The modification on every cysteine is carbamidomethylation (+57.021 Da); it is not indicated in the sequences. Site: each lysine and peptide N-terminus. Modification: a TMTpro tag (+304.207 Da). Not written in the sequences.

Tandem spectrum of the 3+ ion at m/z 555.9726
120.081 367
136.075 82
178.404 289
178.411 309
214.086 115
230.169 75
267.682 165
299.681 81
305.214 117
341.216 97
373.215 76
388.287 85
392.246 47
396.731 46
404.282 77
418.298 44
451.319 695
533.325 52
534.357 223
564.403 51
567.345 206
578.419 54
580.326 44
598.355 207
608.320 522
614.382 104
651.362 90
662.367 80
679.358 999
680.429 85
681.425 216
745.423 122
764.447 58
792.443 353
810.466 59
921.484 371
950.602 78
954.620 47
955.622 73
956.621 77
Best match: SSEALEFM[Oxidation]K 0.99
PTMs: oxidation on M8; Calculated mass: 1664.8941 Da; Precursor mass error: +1.1 ppm; Intensity explained: 71%; Bond coverage: 7 of 8; From protein: BSD domain-containing protein 1 (BSDC1, Q9NW68); Location: 25-33; Stretches of unproven order: S2-E3
Assigned peaks:
120.081: imm F
267.682: y2-CH4SO^2
299.681: y2^2
305.214: cleaved tag
341.216: y3-CH4SO^2
373.215: y3^2
392.246: b1
451.319: y1
534.357: y2-CH4SO
580.326: a3
598.355: y2
608.320: b3
651.362: a4
679.358: b4
681.425: y3-CH4SO
745.423: y3
764.447: a5
792.443: b5
810.466: y4-CH4SO
921.484: b6

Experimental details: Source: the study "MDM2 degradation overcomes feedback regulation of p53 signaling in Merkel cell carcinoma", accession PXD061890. Derived from Homo sapiens. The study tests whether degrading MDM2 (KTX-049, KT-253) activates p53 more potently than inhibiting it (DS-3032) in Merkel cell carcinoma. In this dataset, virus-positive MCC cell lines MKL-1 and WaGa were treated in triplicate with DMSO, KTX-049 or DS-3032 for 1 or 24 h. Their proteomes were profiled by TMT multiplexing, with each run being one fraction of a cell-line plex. Proteins were proteolysed with trypsin. These are HCD spectra acquired on Orbitrap Fusion Lumos.